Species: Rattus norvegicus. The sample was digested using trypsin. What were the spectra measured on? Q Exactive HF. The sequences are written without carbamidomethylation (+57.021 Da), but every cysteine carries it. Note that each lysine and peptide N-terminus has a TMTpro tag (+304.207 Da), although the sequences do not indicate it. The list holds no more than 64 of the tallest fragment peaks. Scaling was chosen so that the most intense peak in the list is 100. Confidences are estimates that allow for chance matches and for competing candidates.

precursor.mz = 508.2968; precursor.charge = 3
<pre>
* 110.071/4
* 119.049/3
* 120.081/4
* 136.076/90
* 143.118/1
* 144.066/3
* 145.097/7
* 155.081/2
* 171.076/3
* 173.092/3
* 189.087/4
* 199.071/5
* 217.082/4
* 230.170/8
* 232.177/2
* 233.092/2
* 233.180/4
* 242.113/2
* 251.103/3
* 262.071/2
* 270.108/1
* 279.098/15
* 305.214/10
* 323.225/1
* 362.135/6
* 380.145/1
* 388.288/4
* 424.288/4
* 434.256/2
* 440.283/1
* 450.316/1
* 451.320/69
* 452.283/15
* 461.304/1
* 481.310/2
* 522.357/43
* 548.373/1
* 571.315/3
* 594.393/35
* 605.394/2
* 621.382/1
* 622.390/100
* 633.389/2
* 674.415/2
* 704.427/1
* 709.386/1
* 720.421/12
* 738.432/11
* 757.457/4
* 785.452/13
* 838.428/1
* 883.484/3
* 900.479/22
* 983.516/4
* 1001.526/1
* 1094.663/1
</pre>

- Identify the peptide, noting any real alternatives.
  FGIYDTAK (99%)

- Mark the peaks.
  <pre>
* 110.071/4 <none>
* 119.049/3 <none>
* 120.081/4 <immonium F>
* 136.076/90 <immonium Y>
* 143.118/1 <none>
* 144.066/3 <none>
* 145.097/7 <int(TA-CO)>
* 155.081/2 <int(TA-H2O)>
* 171.076/3 <none>
* 173.092/3 <int(TA)>
* 189.087/4 <int(DT-CO)>
* 199.071/5 <int(DT-H2O)>
* 217.082/4 <int(DT)>
* 230.170/8 <none>
* 232.177/2 <none>
* 233.092/2 <none>
* 233.180/4 <none>
* 242.113/2 <none>
* 251.103/3 <int(YD-CO)>
* 262.071/2 <none>
* 270.108/1 <none>
* 279.098/15 <int(YD)>
* 305.214/10 <whole tag>
* 323.225/1 <none>
* 362.135/6 <int(YDT-H2O)>
* 380.145/1 <int(YDT)>
* 388.288/4 <none>
* 424.288/4 <a1>
* 434.256/2 <none>
* 440.283/1 <none>
* 450.316/1 <none>
* 451.320/69 <y1>
* 452.283/15 <b1>
* 461.304/1 <none>
* 481.310/2 <a2>
* 522.357/43 <y2>
* 548.373/1 <none>
* 571.315/3 <none>
* 594.393/35 <a3>
* 605.394/2 <y3-H2O>
* 621.382/1 <none>
* 622.390/100 <b3>
* 633.389/2 <none>
* 674.415/2 <none>
* 704.427/1 <none>
* 709.386/1 <none>
* 720.421/12 <y4-H2O>
* 738.432/11 <y4>
* 757.457/4 <a4>
* 785.452/13 <b4>
* 838.428/1 <none>
* 883.484/3 <y5-H2O>
* 900.479/22 <b5>
* 983.516/4 <b6-H2O>
* 1001.526/1 <b6>
* 1094.663/1 <none>
</pre>

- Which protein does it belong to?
  ADP/ATP translocase 2 (Slc25a5, Q09073), residues 192 to 199.